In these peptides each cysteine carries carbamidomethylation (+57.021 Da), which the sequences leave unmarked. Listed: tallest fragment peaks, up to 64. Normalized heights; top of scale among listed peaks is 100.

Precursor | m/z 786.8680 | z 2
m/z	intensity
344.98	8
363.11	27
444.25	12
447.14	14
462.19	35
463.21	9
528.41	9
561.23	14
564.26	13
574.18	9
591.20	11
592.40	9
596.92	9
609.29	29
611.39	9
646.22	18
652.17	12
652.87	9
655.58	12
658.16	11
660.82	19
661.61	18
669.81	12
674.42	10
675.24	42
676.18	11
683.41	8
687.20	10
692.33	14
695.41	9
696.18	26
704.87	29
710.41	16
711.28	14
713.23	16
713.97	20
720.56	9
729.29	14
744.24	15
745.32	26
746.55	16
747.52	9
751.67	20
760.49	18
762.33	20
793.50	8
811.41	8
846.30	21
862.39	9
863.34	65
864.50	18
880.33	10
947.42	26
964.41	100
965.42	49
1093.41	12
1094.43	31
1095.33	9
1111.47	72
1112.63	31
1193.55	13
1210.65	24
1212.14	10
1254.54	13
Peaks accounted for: b3+ = 363.11 | b4-H2O+ = 444.25 | y4+ = 447.14 | b4+ = 462.19 | b4+ 13C = 463.21 | y5+ = 561.23 | b5-H2O+ = 591.20 | b5+ = 609.29 | y12++ = 669.81 | y6+ = 675.24 | y6+ 13C = 676.18 | b6-H2O+ = 692.33 | b6+ = 710.41 | y7-NH3+ = 745.32 | y7+ = 762.33 | b7+ = 811.41 | y8-NH3+ = 846.30 | y8+ = 863.34 | y8+ 13C = 864.50 | b8-H2O+ = 880.33 | y9-NH3+ = 947.42 | y9+ = 964.41 | y9+ 13C = 965.42 | y10-NH3+ = 1094.43 | y10-NH3+ 13C = 1095.33 | y10+ = 1111.47 | y10+ 13C = 1112.63 | y11-NH3+ = 1193.55 | y11+ = 1210.65 | b11+ = 1254.54
Call: SFQVFTTSNNKGNE (prob. 99%)
Monoisotopic mass: 1571.7216 Da
Mass error: -0.1 ppm
Share of listed intensity explained: 64%
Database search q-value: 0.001
Observed mass: 1571.721 Da
Termini: one end was not made by the enzyme
Order taken from the database: S1-F2, G12-E14

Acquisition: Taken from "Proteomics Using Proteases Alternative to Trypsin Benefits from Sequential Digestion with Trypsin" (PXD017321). The sample comes from Schizosaccharomyces pombe OY26. Sample details: strain: oy26; material: whole cell lysate; extract: in-gel digest with GluC. enzyme=Glu-C. Acquisition details: instrument LTQ Orbitrap Elite, fragmentation CID. The fragment scans are low resolution (about ±0.5 m/z).